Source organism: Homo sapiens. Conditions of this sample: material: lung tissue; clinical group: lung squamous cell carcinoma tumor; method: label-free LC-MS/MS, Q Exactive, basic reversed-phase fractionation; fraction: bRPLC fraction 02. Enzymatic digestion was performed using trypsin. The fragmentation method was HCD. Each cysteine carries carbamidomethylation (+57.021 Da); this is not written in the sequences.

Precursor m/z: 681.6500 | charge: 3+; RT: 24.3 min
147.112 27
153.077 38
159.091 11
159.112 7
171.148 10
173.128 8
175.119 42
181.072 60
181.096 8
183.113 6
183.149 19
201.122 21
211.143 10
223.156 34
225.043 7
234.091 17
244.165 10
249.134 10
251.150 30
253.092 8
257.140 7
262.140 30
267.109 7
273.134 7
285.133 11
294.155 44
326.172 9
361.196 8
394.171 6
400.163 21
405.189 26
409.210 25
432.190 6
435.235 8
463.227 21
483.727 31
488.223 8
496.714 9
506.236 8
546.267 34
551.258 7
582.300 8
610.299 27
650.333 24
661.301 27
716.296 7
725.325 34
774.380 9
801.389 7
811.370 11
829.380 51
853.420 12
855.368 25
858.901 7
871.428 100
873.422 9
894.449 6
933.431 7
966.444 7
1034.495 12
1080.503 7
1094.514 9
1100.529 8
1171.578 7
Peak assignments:
147.112  y1
153.077  a1
181.072  b1
183.149  int PL-28
211.143  int PL
253.092  int DH
257.140  int HF-28
262.140  y2
267.109  int EH
285.133  int HF
294.155  b2
326.172  int PLD
400.163  int DHF
405.189  b3-17
409.210  y3
463.227  int PLDH
496.714  b8-17(2+)
506.236  b4-17
546.267  y4
610.299  int PLDHF
661.301  y5
725.325  int PLDHFD
774.380  y6
811.370  y13(2+)
853.420  y7-18
855.368  b7-17
871.428  y7
1034.495  y8
Proposed sequence: (+43.01)-HLQTYGEHYPLDHFDK (99%)
Mods: carbamylation on the N-terminus
Formula: C93H127N25O28
Mass error: -0.0 ppm
Intensity explained: 59%
Backbone bonds with an ion: 11 of 15
Species: Homo sapiens
Neutral mass: 2041.928 Da